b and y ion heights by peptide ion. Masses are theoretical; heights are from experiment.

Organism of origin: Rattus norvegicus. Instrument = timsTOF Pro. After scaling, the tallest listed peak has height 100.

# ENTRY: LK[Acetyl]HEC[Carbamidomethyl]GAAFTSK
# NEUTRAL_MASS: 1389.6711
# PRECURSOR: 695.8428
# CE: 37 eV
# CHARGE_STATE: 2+
234.145 100 y2+
335.193 50 y3+
421.256 46 b3+
482.261 41 y4+
550.298 47 b4+
553.298 42 y5+
624.335 16 y6+
681.357 22 y7+
710.329 27 b5+
767.350 25 b6+
838.388 36 b7+
841.387 36 y8+
909.425 33 b8+
970.430 28 y9+
1056.493 21 b9+
1107.489 52 y10+
1157.541 24 b10+

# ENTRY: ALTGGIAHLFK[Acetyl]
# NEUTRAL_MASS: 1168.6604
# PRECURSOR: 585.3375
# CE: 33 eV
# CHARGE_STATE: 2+
189.123 45 y1+
286.176 59 b3+
336.192 27 y2+
400.219 66 b5+
449.276 57 y3+
584.340 58 b7+
586.335 41 y4+
657.372 32 y5+
721.399 37 b8+
770.456 59 y6+
827.477 29 y7+
834.483 39 b9+
884.499 100 y8+
981.552 30 b10+
985.547 62 y9+
1098.631 22 y10+

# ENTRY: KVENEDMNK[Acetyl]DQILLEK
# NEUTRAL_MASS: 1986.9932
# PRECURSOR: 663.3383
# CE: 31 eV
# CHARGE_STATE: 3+
276.155 99 y2+
357.213 55 b3+
389.239 60 y3+
423.687 96 b7++
429.750 90 y7++
471.256 79 b4+
502.324 57 y4+
514.803 97 y8++
565.761 80 b9++
571.824 72 y9++
600.299 57 b5+
615.408 59 y5+
623.274 49 b10++
637.345 96 y10++
687.304 66 b11++
715.326 87 b6+
743.466 34 y6+
743.846 81 b12++
800.388 60 b13++
846.366 56 b7+
856.930 64 b14++
858.493 28 y7+
930.456 100 y15++
960.409 11 b8+
1028.599 64 y8+
1142.642 46 y9+
1373.600 38 b11+

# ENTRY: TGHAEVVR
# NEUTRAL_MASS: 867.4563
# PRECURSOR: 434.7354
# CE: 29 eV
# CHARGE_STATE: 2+
296.135 34 b3+
373.256 44 y3+
502.298 66 y4+
573.336 100 y5+
694.352 60 b7+
710.394 42 y6+
767.416 43 y7+

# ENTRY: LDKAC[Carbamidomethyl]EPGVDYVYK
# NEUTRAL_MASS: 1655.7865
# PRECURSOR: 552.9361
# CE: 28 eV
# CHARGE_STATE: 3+
310.176 39 y2+
407.692 39 b7++
409.245 19 y3+
428.250 23 b4+
470.742 38 y8++
485.737 33 b9++
572.308 15 y4+
588.281 60 b5+
687.335 100 y5+
714.845 36 y12++
717.324 35 b6+
772.359 24 y13++
786.403 18 y6+
843.425 35 y7+
871.398 13 b8+
940.477 41 y8+
970.466 12 b9+
1069.520 4 y9+
1085.493 7 b10+

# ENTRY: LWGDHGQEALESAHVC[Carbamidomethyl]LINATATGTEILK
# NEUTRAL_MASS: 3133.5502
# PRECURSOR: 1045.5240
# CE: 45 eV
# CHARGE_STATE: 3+
609.278 64 b5+
794.358 30 b7+
815.884 60 b15++
923.401 65 b8+
933.525 56 y9+
994.438 49 b9+
1071.067 44 y20++
1101.523 59 b20++
1107.522 43 b10+
1118.605 50 y11+
1263.647 100 y24++
1323.596 27 b12+

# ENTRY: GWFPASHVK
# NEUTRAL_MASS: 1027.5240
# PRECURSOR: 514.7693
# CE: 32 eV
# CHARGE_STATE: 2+
244.108 24 b2+
383.240 14 y3+
391.176 16 b3+
470.272 24 y4+
541.309 21 y5+
559.266 15 b5+
638.362 100 y6+
783.357 17 b7+
785.430 14 y7+

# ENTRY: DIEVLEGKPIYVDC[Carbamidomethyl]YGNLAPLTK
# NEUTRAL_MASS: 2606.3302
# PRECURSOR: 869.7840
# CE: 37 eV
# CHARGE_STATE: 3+
229.118 54 b2+
248.160 41 y2+
358.161 56 b3+
361.245 45 y3+
457.229 100 b4+
458.297 62 y4+
529.334 6 y5+
568.792 49 y10++
570.313 24 b5+
629.340 28 b11++
642.419 11 y6+
678.874 51 b12++
699.356 21 b6+
736.388 36 b13++
756.377 34 b7+
756.461 27 y7+
757.371 31 y13++
813.483 45 y8+
862.440 27 y15++
954.998 41 y17++
976.546 23 y9+
983.467 28 b17++
1019.519 46 y18++
1040.009 38 b18++
1075.527 37 b19++
1076.061 41 y19++
1094.609 39 b10+
1125.596 40 y20++
1136.577 12 y10+
1251.604 5 y11+
1257.672 26 b11+
1356.741 36 b12+
1471.768 20 b13+

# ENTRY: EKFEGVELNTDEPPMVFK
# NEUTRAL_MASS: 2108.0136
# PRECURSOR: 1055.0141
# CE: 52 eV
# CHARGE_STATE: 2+
294.181 33 y2+
393.250 27 y3+
405.213 74 b3+
534.256 48 b4+
591.277 34 b5+
621.343 65 y5+
690.346 35 b6+
718.396 100 y6+
819.388 46 b7+
847.438 50 y7+
932.472 38 b8+
1046.515 46 b9+
1063.513 19 y9+
1147.563 29 b10+
1177.556 27 y10+
1262.590 15 b11+
1290.640 41 y11+
1419.682 40 y12+
1575.772 26 y14+